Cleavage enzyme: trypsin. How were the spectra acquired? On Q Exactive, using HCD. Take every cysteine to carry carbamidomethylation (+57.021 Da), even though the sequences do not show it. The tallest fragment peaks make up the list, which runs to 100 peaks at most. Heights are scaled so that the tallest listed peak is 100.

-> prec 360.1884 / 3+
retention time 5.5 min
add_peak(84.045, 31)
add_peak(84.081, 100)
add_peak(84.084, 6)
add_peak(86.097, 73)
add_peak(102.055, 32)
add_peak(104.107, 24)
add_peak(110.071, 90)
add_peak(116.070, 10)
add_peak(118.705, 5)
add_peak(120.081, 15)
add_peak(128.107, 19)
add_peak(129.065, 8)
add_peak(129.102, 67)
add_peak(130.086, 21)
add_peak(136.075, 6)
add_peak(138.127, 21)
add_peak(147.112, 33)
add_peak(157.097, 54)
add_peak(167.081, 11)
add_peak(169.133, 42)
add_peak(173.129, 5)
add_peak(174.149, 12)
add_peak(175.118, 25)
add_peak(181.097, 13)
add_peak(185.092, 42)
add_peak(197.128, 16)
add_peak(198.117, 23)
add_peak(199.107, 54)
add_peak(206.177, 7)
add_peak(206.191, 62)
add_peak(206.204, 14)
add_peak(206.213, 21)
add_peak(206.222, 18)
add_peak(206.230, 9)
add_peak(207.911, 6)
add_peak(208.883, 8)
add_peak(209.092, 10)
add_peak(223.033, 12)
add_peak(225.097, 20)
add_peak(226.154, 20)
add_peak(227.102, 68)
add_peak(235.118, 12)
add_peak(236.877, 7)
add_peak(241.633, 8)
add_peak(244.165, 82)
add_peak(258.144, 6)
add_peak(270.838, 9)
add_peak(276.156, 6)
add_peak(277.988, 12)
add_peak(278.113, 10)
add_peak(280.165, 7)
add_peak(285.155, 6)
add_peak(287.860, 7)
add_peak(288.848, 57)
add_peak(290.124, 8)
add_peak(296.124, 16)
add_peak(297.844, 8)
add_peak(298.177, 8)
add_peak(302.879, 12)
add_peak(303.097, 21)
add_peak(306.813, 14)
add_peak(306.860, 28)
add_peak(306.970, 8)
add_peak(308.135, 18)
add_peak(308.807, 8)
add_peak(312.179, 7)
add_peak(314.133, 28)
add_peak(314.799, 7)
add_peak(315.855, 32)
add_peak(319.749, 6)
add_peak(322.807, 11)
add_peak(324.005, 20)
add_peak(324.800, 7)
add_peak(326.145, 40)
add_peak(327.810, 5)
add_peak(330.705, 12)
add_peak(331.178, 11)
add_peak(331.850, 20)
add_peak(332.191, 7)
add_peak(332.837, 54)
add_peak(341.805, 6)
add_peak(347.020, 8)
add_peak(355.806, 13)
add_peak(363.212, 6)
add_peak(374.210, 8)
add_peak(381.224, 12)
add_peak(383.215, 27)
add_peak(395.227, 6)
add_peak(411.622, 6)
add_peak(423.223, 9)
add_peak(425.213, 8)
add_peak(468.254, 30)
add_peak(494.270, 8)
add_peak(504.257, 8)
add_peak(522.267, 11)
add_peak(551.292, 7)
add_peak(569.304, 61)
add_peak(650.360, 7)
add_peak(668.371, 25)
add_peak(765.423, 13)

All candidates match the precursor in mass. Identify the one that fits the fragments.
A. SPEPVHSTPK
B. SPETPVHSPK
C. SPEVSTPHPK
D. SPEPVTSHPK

D, i.e. SPEPVTSHPK.

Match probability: 99%
Fragment ions: 84.045 [Imm-E-H2O], 84.081 [Imm-K-NH3], 102.055 [Imm-E], 110.071 [Imm-H], 129.102 [y1-H2O+], 130.086 [y1-NH3+], 147.112 [y1+], 157.097 [a2+], 167.081 [b2-H2O+], 185.092 [b2+], 226.154 [y2-H2O+], 244.165 [y2+], 280.165 [int PVT-H2O], 285.155 [y5++], 296.124 [b3-H2O+], 298.177 [int PVT], 308.135 [int TSH-H2O], 314.133 [b3+], 326.145 [int TSH], 331.178 [y9+++], 363.212 [y3-H2O+], 374.210 [y7-H2O++], 381.224 [y3+], 383.215 [y7++], 423.223 [int PEPV], 425.213 [int VTSH], 468.254 [y4+], 522.267 [int PVTSH], 551.292 [y5-H2O+], 569.304 [y5+], 650.360 [y6-H2O+], 668.371 [y6+], 765.423 [y7+]